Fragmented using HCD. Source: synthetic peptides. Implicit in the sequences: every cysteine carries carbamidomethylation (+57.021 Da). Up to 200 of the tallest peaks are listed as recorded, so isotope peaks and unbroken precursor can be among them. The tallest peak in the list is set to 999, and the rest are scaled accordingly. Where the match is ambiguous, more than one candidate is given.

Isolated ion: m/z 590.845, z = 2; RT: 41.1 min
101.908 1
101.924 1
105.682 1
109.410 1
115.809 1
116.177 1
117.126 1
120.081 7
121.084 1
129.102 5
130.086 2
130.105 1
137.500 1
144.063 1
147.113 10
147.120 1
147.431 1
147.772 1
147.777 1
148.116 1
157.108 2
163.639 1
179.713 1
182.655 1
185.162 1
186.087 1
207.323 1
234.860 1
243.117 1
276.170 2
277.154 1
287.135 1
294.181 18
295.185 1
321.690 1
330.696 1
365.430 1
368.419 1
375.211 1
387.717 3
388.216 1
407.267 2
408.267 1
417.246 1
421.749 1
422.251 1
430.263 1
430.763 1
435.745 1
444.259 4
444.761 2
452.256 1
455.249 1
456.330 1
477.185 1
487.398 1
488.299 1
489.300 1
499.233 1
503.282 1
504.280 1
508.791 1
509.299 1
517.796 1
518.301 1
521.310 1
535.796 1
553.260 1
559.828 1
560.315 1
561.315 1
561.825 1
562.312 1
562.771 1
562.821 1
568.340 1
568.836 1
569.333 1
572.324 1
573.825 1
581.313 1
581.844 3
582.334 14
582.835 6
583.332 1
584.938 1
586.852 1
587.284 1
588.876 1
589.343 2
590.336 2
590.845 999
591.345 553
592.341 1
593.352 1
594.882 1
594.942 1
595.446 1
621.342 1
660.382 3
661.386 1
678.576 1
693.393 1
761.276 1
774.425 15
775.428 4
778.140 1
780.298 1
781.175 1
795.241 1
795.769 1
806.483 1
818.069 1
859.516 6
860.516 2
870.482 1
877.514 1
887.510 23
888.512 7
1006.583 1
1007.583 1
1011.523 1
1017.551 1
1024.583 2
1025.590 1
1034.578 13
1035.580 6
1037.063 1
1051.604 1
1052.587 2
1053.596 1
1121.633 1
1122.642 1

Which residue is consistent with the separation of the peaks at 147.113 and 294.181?
The gap equals 147.068 and corresponds to phenylalanine (F), which has a residue mass of 147.068.

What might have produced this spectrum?
RFALTANIFK
Probability correct: 99%

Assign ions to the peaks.
immonium F at 120.081 | immonium F M+1 at 121.084 | y1-H2O at 129.102 | y1-NH3 at 130.086 | y1-H2O M+1 at 130.105 | y1 at 147.113 | int(AN) at 186.087 | y2-H2O at 276.170 | y2-NH3 at 277.154 | int(TAN) at 287.135 | y2 at 294.181 | y2 M+1 at 295.185 | b6-H2O 2+ at 321.690 | b6 2+ at 330.696 | b3 at 375.211 | b7 2+ at 387.717 | b7 2+ M+1 at 388.216 | y3 at 407.267 | y3 M+1 at 408.267 | b8-NH3 2+ at 435.745 | b8 2+ at 444.259 | b8 2+ M+1 at 444.761 | b4 at 488.299 | b4 M+1 at 489.300 | y4-NH3 at 504.280 | b9-H2O 2+ at 508.791 | b9 2+ at 517.796 | b9 2+ M+1 at 518.301 | y4 at 521.310 | b5-NH3 at 572.324 | p-H2O 2+ at 581.844 | p-NH3 2+ at 582.334 | p-NH3 2+ M+1 at 582.835 | p-NH3 2+ M+2 at 583.332 | p 2+ at 590.845 | p 2+ M+1 at 591.345 | b6 at 660.382 | b6 M+1 at 661.386 | y6 at 693.393 | b7 at 774.425 | b7 M+1 at 775.428 | y7 at 806.483 | a8 at 859.516 | a8 M+1 at 860.516 | b8-NH3 at 870.482 | y8 at 877.514 | b8 at 887.510 | b8 M+1 at 888.512 | a9 at 1006.583 | a9 M+1 at 1007.583 | b9-NH3 at 1017.551 | y9 at 1024.583 | y9 M+1 at 1025.590 | b9 at 1034.578 | b9 M+1 at 1035.580